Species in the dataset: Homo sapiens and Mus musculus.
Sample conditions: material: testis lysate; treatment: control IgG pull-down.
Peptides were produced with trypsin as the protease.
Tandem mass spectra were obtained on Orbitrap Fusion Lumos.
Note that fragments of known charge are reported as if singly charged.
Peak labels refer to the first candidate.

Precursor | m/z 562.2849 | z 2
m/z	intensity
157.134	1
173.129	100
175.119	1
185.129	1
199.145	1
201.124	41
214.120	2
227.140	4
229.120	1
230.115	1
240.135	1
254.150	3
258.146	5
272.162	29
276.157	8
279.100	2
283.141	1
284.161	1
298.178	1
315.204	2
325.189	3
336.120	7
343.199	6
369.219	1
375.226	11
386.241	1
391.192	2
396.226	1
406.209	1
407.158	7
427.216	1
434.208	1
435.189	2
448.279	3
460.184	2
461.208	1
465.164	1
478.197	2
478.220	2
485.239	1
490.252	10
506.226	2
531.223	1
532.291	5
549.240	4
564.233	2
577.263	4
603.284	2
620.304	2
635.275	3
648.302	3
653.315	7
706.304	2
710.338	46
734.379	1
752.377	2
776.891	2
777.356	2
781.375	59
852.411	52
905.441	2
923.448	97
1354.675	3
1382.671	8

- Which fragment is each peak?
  [(276.157, "y2"), (375.226, "y3"), (490.252, "y4"), (653.315, "y5"), (710.338, "y6"), (781.375, "y7"), (391.192, "y7 2+"), (852.411, "y8"), (923.448, "y9"), (201.124, "b2"), (272.162, "b3"), (343.199, "b4"), (258.146, "y2-H2O"), (905.441, "y9-H2O"), (254.150, "b3-H2O"), (325.189, "b4-H2O"), (396.226, "b5-H2O"), (173.129, "a2"), (315.204, "a4"), (157.134, "int. LA-CO"), (185.129, "int. LA"), (214.120, "int. AAA"), (229.120, "int. VE"), (279.100, "int. YD"), (336.120, "int. GYD"), (407.158, "int. AGYD"), (435.189, "int. GYDV")]

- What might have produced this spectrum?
  SLAAAGYDVEK
Confidence: very strong

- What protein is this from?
  Histone H1.1 (H1-1, P43275, Mus musculus), residues 67 to 77.